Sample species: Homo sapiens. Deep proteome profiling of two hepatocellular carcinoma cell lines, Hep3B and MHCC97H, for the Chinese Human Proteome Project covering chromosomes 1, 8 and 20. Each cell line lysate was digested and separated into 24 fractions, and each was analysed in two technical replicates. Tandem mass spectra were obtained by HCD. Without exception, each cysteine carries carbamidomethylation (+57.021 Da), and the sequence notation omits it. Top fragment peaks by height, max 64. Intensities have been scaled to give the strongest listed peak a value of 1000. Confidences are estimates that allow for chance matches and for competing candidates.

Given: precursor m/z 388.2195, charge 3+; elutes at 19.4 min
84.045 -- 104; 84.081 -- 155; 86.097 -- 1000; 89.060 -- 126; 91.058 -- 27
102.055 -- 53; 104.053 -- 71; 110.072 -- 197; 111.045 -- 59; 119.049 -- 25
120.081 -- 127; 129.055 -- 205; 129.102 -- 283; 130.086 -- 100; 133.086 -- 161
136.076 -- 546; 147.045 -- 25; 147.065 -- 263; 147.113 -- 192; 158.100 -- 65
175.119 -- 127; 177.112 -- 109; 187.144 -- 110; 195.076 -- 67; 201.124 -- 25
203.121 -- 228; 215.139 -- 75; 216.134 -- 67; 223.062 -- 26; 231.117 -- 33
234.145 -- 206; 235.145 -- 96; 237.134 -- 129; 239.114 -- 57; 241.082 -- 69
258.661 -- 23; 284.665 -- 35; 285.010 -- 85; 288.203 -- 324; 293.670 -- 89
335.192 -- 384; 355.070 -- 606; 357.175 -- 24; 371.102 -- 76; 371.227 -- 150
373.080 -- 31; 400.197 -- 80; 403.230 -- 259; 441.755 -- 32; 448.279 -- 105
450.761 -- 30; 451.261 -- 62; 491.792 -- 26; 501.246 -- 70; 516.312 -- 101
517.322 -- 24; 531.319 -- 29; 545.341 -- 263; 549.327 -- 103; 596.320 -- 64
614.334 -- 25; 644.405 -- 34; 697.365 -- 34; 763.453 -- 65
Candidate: YVHTLTITSK - 0.99
Modified residues: none
Molecular formula: C53H87N13O16
Bonds covered: 8 of 9
Protein match: GPI-anchor transamidase component PIGT (PIGT, Q969N2)
Residues: 396-405
Organism: Homo sapiens
Measured neutral mass: 1161.637 Da
Order taken from the database: Y1-V2
Ions assigned: imm. L/I = 86.097; imm. Y = 136.076; y3 = 335.192; y1-H2O = 129.102; y2 = 234.145; imm. H = 110.072; y1 = 147.113; imm. K-NH3 = 84.081; int VH = 237.134; int TL-CO = 187.144; y4 = 448.279; y5 = 549.327; y1-NH3 = 130.086; a2 = 235.145; b3 = 400.197; int TL = 215.139; b4 = 501.246; y2-H2O = 216.134; y7 = 763.453; b5-H2O = 596.320; int HT = 239.114; b6-H2O = 697.365; y6-H2O = 644.405; y8-H2O++ = 441.755; y8++ = 450.761; y5-H2O = 531.319; b5 = 614.334